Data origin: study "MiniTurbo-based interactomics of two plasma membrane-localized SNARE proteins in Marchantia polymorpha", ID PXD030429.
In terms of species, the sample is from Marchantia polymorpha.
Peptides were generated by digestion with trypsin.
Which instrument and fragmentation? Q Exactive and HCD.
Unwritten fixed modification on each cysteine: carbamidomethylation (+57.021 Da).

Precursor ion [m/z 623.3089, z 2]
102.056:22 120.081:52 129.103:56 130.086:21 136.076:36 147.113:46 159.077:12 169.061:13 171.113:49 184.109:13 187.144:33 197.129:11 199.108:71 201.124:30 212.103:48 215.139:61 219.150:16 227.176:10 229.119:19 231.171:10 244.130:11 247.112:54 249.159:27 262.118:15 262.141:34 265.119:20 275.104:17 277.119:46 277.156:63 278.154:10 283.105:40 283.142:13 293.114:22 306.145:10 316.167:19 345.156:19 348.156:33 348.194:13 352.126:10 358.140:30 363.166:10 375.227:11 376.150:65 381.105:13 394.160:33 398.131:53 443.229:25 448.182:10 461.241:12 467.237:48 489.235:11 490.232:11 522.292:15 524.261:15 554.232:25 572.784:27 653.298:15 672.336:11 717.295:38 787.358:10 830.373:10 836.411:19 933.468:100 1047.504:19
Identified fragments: 102.056 imm. E, 120.081 imm. F, 129.103 y(1)-H2O, 130.086 y(1)-NH3, 147.113 y(1), 171.113 a(2), 199.108 b(2), 244.130 y(2)-H2O, 262.141 y(2), 283.142 int(PGQ), 375.227 y(3), 467.237 y(8)^2+, 522.292 y(4), 524.261 y(9)^2+, 572.784 y(10)^2+, 672.336 int(PGQEFI), 836.411 y(7), 933.468 y(8), 1047.504 y(9)
Putative peptide: TPNPGQEFIDK
Match probability: 99%
Mods: none
Chemical formula: C55H84N14O19
Calculated mass: 1244.6037 Da
Error: -0.4 ppm
Backbone bonds with an ion: 8 of 10
Observed mass: 1244.603 Da